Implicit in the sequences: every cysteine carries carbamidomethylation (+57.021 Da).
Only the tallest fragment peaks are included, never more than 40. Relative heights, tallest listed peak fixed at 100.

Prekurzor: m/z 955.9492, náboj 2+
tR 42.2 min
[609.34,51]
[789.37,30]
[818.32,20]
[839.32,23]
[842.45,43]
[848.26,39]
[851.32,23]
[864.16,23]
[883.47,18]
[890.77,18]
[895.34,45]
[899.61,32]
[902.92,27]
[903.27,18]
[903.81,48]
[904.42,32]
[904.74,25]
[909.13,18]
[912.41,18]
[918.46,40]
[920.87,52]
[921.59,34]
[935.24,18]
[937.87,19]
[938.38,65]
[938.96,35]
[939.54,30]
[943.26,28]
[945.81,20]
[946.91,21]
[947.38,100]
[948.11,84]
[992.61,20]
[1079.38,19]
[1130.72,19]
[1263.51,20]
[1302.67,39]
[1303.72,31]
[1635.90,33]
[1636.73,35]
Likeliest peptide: LPSYRGDNINGDAFDEK
Probability correct: 99%
Calculated mass: 1909.8806 Da; Matched intensity: 35%; Stretches of unproven order: S3-D7, G11-D12, A13-D15, E16-K17
Peak assignments: 947.38 [precursor-H2O 2+], 609.34 [y5], 895.34 [y8], 1302.67 [b12], 1636.73 [b15 isotope], 1635.90 [b15], 899.61 [y16 2+], 1303.72 [b12 isotope], 789.37 [b7], 851.32 [y15 2+], 1130.72 [b10], 903.27 [b8]

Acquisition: Sample species: Arabidopsis thaliana. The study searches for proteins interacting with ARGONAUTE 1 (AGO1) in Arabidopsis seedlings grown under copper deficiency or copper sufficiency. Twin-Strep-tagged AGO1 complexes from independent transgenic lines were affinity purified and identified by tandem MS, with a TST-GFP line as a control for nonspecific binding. The sample: strain: Col-0; material: seedlings; time: 12 days growth; extract: Strep-Tactin affinity purification of TST-AGO1 complexes. Proteins were digested with trypsin. Data were collected with CID fragmentation on Orbitrap Fusion. Low-resolution MS/MS; allow 0.5 m/z on fragment masses.